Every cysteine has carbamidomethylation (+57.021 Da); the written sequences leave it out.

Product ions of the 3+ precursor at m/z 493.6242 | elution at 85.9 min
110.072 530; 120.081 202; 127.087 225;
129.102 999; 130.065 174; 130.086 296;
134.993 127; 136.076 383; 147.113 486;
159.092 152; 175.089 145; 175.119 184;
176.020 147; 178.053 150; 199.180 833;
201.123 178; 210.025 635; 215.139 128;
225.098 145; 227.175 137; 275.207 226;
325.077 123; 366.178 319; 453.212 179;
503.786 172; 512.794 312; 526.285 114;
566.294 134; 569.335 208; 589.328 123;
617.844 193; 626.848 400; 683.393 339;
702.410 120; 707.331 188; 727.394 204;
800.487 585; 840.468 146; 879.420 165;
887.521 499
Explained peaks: y1 +K = 147.113 | y2 +K = 275.207 | y7 = 800.487 | y8 +S = 887.521 | y9++ +H = 512.794 | y10++ +L = 569.335 | y11++ +D = 626.848 | y12++ +I = 683.393 | b2 +II = 227.175 | y1-H2O = 129.102 | y1-NH3 = 130.086 | y9-H2O++ = 503.786 | y11-H2O++ = 617.844 | a2 = 199.180 | int. HS = 225.098 | int. DLH = 366.178 | int. DLHS = 453.212 | int. PSEIV = 526.285 | imm H = 110.072
Candidate sequences:
1) IIDLHSPSEIVKK | almost certain
Mods: none
Molecular formula: C67H115N17O20
Calculated mass: 1477.8504 Da
Cleavages seen: 8 of 12
Protein: Small ribosomal subunit protein uS10 (RpS20, P55828)
Protein positions: 90-102
Protein's organism: Drosophila melanogaster
Residues the ladder does not order: P7-V11

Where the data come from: This one is from Drosophila melanogaster. Conditions of this sample: material: whole larvae lysate; extract: anti-Myc immunoprecipitation. Digestion: trypsin. Instrument = Q Exactive.